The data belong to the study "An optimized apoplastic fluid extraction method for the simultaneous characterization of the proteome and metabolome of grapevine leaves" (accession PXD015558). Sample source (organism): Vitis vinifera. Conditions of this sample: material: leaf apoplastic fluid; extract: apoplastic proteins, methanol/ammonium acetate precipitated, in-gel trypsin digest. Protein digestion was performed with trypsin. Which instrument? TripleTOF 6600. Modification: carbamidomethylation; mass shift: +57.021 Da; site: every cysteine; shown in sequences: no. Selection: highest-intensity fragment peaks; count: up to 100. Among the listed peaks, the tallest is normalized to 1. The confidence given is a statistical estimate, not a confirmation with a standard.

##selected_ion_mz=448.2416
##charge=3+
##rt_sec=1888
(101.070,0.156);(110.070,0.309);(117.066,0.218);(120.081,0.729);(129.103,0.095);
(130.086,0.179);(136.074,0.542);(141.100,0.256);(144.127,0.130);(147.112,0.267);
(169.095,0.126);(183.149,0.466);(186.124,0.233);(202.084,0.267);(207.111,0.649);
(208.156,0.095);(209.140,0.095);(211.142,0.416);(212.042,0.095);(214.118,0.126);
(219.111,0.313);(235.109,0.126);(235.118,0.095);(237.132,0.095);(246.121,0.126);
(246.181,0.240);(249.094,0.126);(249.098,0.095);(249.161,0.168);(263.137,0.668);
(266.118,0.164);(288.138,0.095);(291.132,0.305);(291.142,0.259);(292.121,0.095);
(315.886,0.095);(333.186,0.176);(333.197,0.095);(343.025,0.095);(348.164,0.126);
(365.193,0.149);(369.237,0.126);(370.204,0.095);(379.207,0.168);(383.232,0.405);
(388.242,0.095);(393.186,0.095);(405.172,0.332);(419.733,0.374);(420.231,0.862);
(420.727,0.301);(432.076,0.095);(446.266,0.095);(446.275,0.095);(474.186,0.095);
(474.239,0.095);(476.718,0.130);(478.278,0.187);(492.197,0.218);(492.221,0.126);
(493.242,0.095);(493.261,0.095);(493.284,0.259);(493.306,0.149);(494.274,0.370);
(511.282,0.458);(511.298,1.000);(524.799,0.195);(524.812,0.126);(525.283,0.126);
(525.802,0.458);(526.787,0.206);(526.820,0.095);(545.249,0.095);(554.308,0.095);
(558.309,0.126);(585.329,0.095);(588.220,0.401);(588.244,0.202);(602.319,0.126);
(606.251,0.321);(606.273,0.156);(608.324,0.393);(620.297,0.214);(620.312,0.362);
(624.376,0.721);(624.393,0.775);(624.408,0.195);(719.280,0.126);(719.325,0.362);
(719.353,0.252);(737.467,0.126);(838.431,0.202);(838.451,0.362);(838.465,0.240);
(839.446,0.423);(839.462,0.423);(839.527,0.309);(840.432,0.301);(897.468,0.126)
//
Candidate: (+26)-TYNSNLIQHVK
Est. probability: 85%
Other possibilities: nothing close
Mods: an acetaldehyde adduct on the N-terminus
Calculated monoisotopic mass: 1341.7041 Da
Measured neutral mass: 1341.703 Da
Order not fixed by the main ion series: none
Fragment annotation: imm. Q 101.070; imm. H 110.070; y1-H2O 129.103; y1-NH3 130.086; imm. Y 136.074; y1 147.112; y2 246.181; a2 263.137; b2 291.132; internal QHV 365.193; y6++ 369.237; internal IQH 379.207; y3 383.232; b3 405.172; b4-H2O 474.186; internal IQHV 478.278; b4 492.197; y4-H2O 493.284; y4-NH3 494.274; y4 511.298; y9++ 526.787; b5-H2O 588.244; b5 606.251; y10++ 608.324; y5 624.376; b6 719.325; y6 737.467